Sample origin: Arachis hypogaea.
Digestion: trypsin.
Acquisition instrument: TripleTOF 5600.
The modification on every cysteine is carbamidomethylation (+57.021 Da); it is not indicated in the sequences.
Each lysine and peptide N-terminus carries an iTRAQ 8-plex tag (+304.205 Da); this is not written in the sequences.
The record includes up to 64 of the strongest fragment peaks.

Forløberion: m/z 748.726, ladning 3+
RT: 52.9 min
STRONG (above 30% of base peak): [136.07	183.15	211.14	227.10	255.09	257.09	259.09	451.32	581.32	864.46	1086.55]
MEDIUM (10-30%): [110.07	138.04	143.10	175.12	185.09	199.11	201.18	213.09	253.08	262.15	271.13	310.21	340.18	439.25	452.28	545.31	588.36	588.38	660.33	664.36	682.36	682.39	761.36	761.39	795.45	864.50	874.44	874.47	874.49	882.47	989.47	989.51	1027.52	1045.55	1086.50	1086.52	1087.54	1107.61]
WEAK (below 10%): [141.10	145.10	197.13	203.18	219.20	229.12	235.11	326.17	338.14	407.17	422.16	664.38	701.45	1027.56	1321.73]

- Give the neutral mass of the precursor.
  Neutral mass = 3 × (m/z − 1.00728) = 2243.156 Da.

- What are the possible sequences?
  FETLSYLPDLTDEQLR
Probability correct: 99%
Not ruled out: none

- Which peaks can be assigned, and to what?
  immonium Y 136.07; y1 175.12; internal LPDL 439.25; b1 452.28; y4 545.31; b2 581.32; y5 660.33; b3-H2O 664.36; b3 682.36; y6 761.39; b4 795.45; b5-H2O 864.46; y7 874.47; b5 882.47; y8 989.47; b6-H2O 1027.56; b6 1045.55; y9 1086.55